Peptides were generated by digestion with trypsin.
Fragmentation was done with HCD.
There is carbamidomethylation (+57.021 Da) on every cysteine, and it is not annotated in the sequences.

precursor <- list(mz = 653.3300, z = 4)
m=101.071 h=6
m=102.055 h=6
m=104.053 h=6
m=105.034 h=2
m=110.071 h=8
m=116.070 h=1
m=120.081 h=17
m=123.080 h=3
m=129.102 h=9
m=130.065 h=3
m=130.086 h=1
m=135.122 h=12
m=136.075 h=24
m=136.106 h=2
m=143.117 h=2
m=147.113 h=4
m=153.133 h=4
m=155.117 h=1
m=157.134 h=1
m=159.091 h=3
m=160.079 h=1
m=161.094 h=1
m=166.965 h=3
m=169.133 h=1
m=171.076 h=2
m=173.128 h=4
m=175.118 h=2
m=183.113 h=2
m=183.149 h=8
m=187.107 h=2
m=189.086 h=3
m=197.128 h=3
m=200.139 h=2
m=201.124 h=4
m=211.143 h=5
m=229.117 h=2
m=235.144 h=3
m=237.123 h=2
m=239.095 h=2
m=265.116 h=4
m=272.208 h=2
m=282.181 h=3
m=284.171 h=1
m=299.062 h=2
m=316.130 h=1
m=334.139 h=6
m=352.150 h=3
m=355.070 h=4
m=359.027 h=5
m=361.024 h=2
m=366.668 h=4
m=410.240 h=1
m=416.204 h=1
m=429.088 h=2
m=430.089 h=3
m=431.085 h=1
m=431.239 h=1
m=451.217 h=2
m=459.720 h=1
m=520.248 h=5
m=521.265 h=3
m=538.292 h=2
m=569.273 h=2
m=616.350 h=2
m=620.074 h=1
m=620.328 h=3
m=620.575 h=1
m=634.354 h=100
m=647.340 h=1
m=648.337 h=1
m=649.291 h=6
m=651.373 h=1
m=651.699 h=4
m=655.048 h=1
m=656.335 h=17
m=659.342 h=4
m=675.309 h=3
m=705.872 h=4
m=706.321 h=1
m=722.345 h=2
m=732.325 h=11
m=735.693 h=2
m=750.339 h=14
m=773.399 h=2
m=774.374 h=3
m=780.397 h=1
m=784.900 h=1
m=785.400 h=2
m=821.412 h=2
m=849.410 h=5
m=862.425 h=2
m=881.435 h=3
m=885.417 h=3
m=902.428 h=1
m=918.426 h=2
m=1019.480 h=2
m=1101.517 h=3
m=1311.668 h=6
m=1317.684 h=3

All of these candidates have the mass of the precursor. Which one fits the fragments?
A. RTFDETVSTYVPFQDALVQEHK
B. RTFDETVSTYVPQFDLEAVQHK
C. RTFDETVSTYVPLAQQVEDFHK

C, namely RTFDETVSTYVPLAQQVEDFHK. Matched b and y ion counts: 10 for A, 10 for B and 15 for C.

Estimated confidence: probable, 90%
Peak annotations: 101.07 imm. Q, 102.06 imm. E, 110.07 imm. H, 120.08 imm. F, 129.10 y1-H2O, 130.09 y1-NH3, 136.08 imm. Y, 147.11 y1, 282.18 int. PLA, 284.17 y2, 334.14 int. STY-H2O, 352.15 int. STY, 366.67 b6-H2O 2+, 410.24 int. PLAQ, 416.20 b7-H2O 2+, 431.24 y3, 451.22 int. VSTY, 459.72 b8-H2O 2+, 520.25 b4, 538.29 int. PLAQQ, 647.34 y11-H2O 2+, 649.29 b5, 656.34 y11 2+, 675.31 y5, 705.87 y12 2+, 722.35 a6, 732.33 b6-H2O, 750.34 b6, 774.37 y6, 821.41 a7, 849.41 b7, 881.44 y15 2+, 885.42 y7-NH3, 902.43 y7, 918.43 b8-H2O, 1019.48 b9-H2O, 1101.52 y9, 1311.67 y11